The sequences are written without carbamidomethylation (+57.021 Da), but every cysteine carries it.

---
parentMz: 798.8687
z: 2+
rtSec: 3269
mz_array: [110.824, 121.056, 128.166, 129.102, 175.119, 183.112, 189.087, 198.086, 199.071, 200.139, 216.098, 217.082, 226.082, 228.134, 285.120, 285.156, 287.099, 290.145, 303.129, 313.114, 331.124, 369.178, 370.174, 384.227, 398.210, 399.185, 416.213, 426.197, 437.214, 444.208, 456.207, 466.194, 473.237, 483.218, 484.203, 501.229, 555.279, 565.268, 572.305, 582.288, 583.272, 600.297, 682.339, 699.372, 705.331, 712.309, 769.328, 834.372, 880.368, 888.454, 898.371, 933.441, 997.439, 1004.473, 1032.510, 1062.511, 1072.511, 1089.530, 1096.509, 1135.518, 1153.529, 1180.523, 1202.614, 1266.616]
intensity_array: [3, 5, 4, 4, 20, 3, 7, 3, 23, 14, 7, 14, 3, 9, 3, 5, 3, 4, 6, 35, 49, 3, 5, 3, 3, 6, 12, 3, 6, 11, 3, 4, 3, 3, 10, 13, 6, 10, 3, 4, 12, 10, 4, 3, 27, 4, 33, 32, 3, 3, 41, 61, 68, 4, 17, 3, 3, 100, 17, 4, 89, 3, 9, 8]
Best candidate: DTNIGVVEGM[+15.9949]QFDR, probability 99%
Modified residues: oxidation on M10; Molecular formula: C66H105N19O25S; Matched intensity: 92%; Backbone bonds with an ion: 12 of 13; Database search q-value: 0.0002; Measured neutral mass: 1595.723 Da; Residues the ladder does not order: D1-T2
Fragment annotation:
- 175.119: y1
- 189.087: a2
- 198.086: internal-TN-H2O
- 199.071: b2-H2O
- 200.139: internal-NI-CO
- 216.098: internal-TN
- 217.082: b2
- 228.134: internal-NI
- 285.156: internal-NIG
- 290.145: y2
- 303.129: a3
- 313.114: b3-H2O
- 331.124: b3
- 384.227: internal-NIGV
- 416.213: a4
- 426.197: b4-H2O
- 437.214: y3
- 444.208: b4
- 473.237: a5
- 483.218: b5-H2O
- 484.203: b5-NH3
- 501.229: b5
- 565.268: y4
- 572.305: a6
- 582.288: b6-H2O
- 583.272: b6-NH3
- 600.297: b6
- 682.339: b7-NH3
- 699.372: b7
- 705.331: y6-CH4SO
- 712.309: y5
- 769.328: y6
- 834.372: y7-CH4SO
- 880.368: y7-H2O
- 898.371: y7
- 933.441: y8-CH4SO
- 997.439: y8
- 1032.510: y9-CH4SO
- 1089.530: y10-CH4SO
- 1096.509: y9
- 1135.518: y10-H2O
- 1153.529: y10
- 1202.614: y11-CH4SO
- 1266.616: y11

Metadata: Sample organism: Segatella baroniae B14. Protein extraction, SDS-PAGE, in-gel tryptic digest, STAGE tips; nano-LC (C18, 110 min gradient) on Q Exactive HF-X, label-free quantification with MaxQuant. Sample conditions: strain: B14; material: cells; medium: M2-B. The proteins were cleaved with trypsin. Fragmentation by HCD.